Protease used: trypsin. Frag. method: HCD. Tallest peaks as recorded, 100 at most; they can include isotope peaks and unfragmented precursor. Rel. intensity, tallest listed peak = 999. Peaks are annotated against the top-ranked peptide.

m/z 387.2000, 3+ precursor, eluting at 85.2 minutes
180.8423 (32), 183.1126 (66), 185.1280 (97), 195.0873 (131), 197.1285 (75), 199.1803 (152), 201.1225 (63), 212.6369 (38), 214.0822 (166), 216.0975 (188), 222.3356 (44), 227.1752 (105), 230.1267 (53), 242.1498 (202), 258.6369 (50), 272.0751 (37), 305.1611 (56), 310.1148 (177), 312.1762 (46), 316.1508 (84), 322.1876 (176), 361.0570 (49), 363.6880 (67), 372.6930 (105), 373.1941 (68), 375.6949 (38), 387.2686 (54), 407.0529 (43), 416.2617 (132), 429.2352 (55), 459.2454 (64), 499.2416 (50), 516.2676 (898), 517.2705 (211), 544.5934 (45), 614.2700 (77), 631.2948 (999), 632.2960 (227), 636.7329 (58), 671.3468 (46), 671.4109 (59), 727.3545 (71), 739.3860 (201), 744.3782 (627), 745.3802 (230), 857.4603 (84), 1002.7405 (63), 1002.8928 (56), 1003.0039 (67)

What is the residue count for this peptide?
11 residues.

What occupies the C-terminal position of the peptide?
It is arginine (R).

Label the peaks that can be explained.
185.13 int AL, 195.09 int GH, 199.18 int LL-CO, 214.08 b3-H2O, 216.10 int SGA, 227.18 int LL, 230.13 y3++, 242.15 int GAL, 258.64 y4++, 305.16 y2-NH3, 310.11 int DGH, 316.15 y5++, 322.19 y2, 363.69 y6-H2O++, 372.69 y6++, 373.19 y6++ M+1, 429.24 y7++, 459.25 y3, 499.24 y4-NH3, 516.27 y4, 517.27 y4 M+1, 614.27 y5-NH3, 631.29 y5, 632.30 y5 M+1, 727.35 y6-NH3, 744.38 y6, 745.38 y6 M+1, 857.46 y7

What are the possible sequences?
SSGALLDGHFR (secure, 99%)

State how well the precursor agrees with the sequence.
The m/z calculates to 387.2000, so the error is 0.0 ppm.

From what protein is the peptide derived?
Orotate phosphoribosyltransferase (pyrE, Q8KG85), residues 4 to 14.

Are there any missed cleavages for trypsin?
No site was missed.

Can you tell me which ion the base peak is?
m/z 631.2948 is y5: the last 5 residues (DGHFR), charge 1+.